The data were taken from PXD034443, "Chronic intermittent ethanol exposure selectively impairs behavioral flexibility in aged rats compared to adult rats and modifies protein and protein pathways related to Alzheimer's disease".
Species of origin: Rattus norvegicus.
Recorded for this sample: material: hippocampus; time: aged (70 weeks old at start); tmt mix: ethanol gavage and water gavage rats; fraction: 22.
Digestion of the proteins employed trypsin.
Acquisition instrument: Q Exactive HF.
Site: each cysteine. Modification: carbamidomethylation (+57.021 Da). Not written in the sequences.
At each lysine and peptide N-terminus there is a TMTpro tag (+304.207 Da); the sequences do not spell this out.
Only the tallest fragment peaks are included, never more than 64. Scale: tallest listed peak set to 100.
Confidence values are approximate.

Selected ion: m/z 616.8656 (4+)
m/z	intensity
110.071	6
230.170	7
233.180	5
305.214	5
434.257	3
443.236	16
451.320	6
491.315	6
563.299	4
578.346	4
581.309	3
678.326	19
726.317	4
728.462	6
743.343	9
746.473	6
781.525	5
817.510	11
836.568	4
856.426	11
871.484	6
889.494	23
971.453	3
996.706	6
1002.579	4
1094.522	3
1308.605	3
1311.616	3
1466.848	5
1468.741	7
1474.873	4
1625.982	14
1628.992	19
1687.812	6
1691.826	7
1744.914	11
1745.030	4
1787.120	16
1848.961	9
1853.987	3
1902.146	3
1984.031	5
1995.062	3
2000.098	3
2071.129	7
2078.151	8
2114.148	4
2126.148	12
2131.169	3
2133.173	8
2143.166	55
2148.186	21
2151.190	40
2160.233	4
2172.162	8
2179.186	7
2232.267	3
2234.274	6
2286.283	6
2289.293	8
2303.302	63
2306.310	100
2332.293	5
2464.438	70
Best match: EEN(deam)KGGEDKLK
Conf.: 55%
Explained peaks: y1 +K (451.320) | y3 +KL (996.706) | y8 (1787.120) | y9 +N(deam) (1902.146) | b1 +E (434.257) | b2 +E (563.299) | b3 +N(deam) (678.326) | b8 (1468.741) | precursor (2464.438) | tag ion (305.214)